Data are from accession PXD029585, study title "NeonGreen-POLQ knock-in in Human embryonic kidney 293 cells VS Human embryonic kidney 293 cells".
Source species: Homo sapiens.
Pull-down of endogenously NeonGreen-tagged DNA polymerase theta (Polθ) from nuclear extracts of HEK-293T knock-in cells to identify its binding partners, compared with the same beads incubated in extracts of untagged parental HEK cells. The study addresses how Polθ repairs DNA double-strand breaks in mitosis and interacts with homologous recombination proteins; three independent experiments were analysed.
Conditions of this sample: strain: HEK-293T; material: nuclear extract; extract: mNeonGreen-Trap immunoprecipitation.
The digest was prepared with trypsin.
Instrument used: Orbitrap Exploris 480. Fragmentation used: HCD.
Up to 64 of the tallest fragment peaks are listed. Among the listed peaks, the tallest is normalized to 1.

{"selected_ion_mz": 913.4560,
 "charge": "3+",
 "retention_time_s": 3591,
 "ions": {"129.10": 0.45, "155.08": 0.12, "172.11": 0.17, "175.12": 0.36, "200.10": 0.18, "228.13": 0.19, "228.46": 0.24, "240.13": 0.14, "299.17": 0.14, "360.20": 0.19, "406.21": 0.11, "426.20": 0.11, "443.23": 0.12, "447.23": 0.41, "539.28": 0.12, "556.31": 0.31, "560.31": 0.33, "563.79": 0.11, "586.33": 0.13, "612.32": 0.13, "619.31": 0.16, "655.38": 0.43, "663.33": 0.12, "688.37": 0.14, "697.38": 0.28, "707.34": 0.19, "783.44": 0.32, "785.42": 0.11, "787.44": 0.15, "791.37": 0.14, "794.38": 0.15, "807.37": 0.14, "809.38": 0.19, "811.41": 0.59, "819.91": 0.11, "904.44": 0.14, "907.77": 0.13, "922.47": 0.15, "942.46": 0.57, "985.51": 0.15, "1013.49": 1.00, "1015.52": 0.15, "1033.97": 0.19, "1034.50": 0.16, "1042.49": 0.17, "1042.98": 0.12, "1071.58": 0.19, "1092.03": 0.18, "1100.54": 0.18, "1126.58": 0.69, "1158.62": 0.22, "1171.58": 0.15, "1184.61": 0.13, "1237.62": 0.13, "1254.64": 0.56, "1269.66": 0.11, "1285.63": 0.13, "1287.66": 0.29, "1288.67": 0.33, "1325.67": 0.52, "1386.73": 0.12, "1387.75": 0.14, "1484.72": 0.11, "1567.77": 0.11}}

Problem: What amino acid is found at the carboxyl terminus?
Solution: Arginine (R)

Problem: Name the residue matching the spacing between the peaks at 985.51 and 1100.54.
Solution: Spacing 115.03 -> aspartate (D), residue mass 115.03.

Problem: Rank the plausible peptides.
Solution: {"KENALVQMADANQAQLAMNHLSGQR": "99%"}

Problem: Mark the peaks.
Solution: 172.11: int. QA-CO, 175.12: y1, 200.10: int. QA, 228.13: int. VQ, 240.13: b2-H2O, 299.17: int. NAL, 360.20: y3, 406.21: y7++, 426.20: b4-NH3, 443.23: b4, 447.23: y4, 539.28: b5-NH3, 556.31: b5, 560.31: y5, 563.79: y10++, 619.31: y11-NH3++, 655.38: b6, 697.38: y6, 707.34: b13++, 783.44: b7, 794.38: y7-NH3, 811.41: y7, 819.91: y15++, 904.44: y17-NH3++, 907.77: parent-NH3+++, 942.46: y8, 985.51: b9, 1013.49: y9, 1033.97: y19-NH3++, 1042.49: y19++, 1092.03: y20++, 1100.54: b10, 1126.58: y10, 1171.58: b11, 1237.62: y11-NH3, 1254.64: y11, 1285.63: b12, 1325.67: y12, 1484.72: b14, 1567.77: y14

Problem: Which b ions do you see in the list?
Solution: b4, b5, b6, b7, b9, b10, b11, b12, b13 and b14.